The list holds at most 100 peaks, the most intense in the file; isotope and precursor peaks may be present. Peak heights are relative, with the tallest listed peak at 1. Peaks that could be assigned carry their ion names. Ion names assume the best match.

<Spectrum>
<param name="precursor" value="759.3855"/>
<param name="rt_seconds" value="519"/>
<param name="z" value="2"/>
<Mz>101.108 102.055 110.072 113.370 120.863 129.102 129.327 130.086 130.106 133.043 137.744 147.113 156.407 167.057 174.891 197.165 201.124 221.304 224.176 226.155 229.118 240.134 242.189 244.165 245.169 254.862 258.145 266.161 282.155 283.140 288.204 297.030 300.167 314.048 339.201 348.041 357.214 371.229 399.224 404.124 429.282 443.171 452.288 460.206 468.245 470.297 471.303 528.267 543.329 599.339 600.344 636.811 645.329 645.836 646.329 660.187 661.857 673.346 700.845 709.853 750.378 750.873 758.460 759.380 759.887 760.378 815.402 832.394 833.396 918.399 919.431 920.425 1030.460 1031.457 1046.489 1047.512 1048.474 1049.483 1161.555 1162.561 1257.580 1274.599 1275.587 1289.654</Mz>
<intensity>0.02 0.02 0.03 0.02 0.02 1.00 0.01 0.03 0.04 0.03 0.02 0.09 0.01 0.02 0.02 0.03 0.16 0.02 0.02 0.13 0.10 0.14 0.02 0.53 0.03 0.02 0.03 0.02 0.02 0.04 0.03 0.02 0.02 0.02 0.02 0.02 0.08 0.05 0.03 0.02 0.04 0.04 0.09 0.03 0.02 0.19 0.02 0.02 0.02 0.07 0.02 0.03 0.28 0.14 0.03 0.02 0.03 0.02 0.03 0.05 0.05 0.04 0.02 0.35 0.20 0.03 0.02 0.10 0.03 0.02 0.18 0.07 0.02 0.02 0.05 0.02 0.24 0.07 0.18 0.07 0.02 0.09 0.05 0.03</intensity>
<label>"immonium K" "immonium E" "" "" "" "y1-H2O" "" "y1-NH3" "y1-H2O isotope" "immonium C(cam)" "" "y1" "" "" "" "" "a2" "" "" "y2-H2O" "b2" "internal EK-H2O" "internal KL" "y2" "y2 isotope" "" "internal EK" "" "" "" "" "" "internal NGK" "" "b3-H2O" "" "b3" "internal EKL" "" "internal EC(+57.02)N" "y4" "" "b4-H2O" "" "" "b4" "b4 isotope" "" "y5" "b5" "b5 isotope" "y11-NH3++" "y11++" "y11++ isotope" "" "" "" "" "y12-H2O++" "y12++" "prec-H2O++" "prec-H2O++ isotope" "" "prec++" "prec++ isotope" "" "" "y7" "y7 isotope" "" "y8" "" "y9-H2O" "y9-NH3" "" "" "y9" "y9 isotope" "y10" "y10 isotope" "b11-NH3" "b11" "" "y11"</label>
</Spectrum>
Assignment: VEKLESEC(+57.02)NGKPK
Confidence in the match: 99%
Mods: carbamidomethylation on C8
Chemical formula: C63H108N18O23S
Theoretical neutral mass: 1516.7555 Da
Precursor error: +0.6 ppm
Intensity explained: 86%
Backbone bonds with an ion: 10 of 12
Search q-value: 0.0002
Measured neutral mass: 1516.756 Da
Order taken from the database: E7-C8, G10-K11

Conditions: Organism of origin: Salmo salar. Sample conditions: material: blood serum. Digested with trypsin. Mass spectrometer: Q Exactive. Fragmentation method: HCD.